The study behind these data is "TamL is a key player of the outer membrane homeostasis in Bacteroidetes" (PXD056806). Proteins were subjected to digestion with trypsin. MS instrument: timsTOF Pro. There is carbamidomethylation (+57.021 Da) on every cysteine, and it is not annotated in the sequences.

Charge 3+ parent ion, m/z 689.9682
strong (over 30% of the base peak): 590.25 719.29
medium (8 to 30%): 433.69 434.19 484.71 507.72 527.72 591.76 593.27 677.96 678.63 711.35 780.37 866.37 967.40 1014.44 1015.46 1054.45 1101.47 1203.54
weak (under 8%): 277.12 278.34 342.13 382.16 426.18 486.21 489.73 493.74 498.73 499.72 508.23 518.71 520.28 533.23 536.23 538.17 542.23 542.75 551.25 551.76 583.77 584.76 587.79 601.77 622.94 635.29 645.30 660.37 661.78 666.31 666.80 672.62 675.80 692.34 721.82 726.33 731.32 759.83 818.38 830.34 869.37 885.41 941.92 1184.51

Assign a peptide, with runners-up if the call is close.
1. IDRYYSSESTFEGDNER, probability 99%

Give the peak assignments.
277.12  FE internal
433.69  y7^2
498.73  b8-H2O^2
507.72  b8^2
518.71  y9-H2O^2
527.72  y9^2
533.23  y4
542.23  b9-H2O^2
551.25  b9^2
551.76  b9^2 M+1
590.25  y5
593.27  b10-NH3^2
601.77  b10^2
666.31  b11-H2O^2
666.80  b11-NH3^2
711.35  b5
719.29  y6
731.32  b12-NH3^2
759.83  b13-NH3^2
780.37  b6-H2O
866.37  y7
885.41  b7
967.40  y8
1014.44  b8
1054.45  y9
1101.47  b9
1184.51  b10-H2O

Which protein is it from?
Quinol:cytochrome c oxidoreductase iron-sulfur protein (SAMN05444388_101280, A0A1M5G6W1), residues 798 to 814; the same sequence is also encoded elsewhere (other genes: 1).

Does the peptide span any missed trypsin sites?
Total missed: 1 (after R3).

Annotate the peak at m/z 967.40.
Identity of m/z 967.40: y8 - the last 8 residues (TFEGDNER), charge 1+.